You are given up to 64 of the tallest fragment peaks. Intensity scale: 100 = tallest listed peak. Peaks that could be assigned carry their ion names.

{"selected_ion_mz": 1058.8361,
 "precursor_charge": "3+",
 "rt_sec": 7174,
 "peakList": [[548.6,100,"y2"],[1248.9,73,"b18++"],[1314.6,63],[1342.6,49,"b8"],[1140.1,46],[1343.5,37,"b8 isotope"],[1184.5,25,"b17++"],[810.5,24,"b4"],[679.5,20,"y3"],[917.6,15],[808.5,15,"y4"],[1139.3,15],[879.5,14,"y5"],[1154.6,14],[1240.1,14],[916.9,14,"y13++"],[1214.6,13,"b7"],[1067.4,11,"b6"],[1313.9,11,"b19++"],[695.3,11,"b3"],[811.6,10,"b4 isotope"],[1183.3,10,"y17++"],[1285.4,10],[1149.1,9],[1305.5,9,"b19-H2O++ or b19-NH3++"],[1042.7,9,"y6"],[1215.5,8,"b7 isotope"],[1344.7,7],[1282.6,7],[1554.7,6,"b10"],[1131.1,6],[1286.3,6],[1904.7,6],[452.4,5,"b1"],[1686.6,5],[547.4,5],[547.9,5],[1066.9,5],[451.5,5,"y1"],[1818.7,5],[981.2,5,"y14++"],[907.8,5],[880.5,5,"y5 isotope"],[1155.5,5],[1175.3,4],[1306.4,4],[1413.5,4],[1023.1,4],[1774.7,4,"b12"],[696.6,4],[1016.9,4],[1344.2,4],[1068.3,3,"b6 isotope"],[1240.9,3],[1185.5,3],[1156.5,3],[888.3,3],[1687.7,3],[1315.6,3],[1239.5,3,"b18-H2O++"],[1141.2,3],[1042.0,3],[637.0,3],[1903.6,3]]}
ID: [TMTpro]-FGWDPC[Carbamidomethyl]FQPDGYEQTYAEMPK[TMTpro]
Chance of being right: 99%
Alternatives: none
Matched intensity: 61%; Source protein: Inosine triphosphate pyrophosphatase (Itpa, Q9D892); Location: 149-169; Species: Mus musculus

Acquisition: Source organism: Mus musculus. The sample: material: retina; mixed conditions: nine mouse strains at 4, 12 and 18 months, both sexes, plus pooled carrier channel. Digestion enzyme: trypsin. Instrument = Orbitrap Eclipse; fragmentation = CID. Fragment tolerance: 0.5 m/z.